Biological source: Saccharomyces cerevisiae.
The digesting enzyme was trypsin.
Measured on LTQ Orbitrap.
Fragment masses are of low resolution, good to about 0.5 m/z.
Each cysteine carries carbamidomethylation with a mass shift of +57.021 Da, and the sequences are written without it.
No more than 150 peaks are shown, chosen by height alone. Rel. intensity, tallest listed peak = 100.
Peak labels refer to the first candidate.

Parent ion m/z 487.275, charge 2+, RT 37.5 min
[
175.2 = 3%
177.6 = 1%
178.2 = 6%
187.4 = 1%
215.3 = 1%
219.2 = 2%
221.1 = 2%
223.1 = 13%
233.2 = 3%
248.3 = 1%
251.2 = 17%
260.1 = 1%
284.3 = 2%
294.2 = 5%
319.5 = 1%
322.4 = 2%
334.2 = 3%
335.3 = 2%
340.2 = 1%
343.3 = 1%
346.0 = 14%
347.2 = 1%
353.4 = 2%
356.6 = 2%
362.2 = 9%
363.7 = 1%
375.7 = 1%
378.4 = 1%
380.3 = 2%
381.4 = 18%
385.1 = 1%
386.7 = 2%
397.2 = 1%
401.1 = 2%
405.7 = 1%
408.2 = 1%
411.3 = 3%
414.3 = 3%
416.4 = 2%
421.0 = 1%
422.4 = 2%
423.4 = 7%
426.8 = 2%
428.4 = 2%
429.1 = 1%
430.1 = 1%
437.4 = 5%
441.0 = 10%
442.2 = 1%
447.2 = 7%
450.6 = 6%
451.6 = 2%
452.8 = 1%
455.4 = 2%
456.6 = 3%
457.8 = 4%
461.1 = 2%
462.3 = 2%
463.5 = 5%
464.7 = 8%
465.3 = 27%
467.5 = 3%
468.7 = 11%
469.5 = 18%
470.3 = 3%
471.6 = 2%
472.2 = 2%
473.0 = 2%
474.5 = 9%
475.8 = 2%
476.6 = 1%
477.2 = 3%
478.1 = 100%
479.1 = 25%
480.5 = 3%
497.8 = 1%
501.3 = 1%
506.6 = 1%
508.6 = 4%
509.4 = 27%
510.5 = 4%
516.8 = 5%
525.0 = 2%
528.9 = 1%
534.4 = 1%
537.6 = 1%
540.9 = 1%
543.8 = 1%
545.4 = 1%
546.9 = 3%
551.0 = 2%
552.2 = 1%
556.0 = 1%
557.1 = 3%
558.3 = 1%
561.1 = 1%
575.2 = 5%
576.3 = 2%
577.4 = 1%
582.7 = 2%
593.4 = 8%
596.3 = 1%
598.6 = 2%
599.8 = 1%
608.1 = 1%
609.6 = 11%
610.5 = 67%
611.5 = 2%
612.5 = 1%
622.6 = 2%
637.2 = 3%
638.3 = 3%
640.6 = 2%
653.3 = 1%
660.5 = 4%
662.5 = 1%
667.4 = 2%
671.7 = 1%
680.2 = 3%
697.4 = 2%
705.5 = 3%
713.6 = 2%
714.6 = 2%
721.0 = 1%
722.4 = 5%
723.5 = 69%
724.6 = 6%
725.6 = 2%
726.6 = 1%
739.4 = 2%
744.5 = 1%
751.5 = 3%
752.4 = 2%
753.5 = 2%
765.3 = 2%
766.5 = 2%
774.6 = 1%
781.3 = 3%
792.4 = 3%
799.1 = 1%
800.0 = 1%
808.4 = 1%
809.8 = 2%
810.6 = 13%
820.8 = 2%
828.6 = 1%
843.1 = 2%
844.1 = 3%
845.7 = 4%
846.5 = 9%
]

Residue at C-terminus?
The residue is arginine (R).

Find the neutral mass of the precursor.
972.535 Da [(m/z − 1.00728) × 2].

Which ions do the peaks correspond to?
a2 at 223.1; b2-H2O at 233.2; b2 at 251.2; y2 at 294.2; y6++ at 362.2; y3 at 381.4; b4 at 465.3; parent-H2O++ at 478.1; y4 at 509.4; y4 13C at 510.5; b5 at 593.4; y5 at 610.5; y5 13C at 611.5; y6-H2O at 705.5; y6 at 723.5; y6 13C at 724.6; y7 at 810.6

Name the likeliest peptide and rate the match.
1. YSITQSLR[Label:13C(6)]	0.99

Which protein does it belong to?
Pre-rRNA-processing protein RIX1 (RIX1, P38883), residues 550 to 557.